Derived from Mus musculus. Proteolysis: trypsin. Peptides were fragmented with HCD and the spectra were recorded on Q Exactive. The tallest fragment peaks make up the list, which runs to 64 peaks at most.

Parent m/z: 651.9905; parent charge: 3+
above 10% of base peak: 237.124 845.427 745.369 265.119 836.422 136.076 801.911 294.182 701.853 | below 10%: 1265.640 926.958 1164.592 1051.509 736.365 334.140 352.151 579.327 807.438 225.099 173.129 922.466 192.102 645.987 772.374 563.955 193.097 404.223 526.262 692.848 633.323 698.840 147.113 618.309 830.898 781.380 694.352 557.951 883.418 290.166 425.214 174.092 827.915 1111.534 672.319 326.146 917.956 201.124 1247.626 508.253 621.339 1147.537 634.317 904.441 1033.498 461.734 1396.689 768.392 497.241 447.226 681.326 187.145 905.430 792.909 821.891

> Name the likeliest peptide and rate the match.
TYSISHTLEDLDREFK (high, 99%)

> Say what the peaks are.
136.08: Y immonium
147.11: y1
173.13: int SI-CO
201.12: int SI
225.10: int SH
237.12: a2
265.12: b2
290.17: y4^2+
294.18: y2
326.15: int SHT
334.14: b3-H2O
352.15: b3
404.22: y6^2+
425.21: int SISH
447.23: b4-H2O
461.73: y7^2+
526.26: y8^2+
563.96: y14^3+
579.33: y4
618.31: y15^3+
633.32: y10^2+
645.99: prec-H2O^3+
692.85: y11-H2O^2+
694.35: y5
701.85: y11^2+
736.37: y12-H2O^2+
745.37: y12^2+
792.91: y13-H2O^2+
801.91: y13^2+
807.44: y6
821.89: b14-H2O^2+
830.90: b14^2+
836.42: y14-H2O^2+
845.43: y14^2+
917.96: y15-H2O^2+
922.47: y7
926.96: y15^2+
1033.50: y8-H2O
1051.51: y8
1147.54: b10
1164.59: y9
1247.63: y10-H2O
1265.64: y10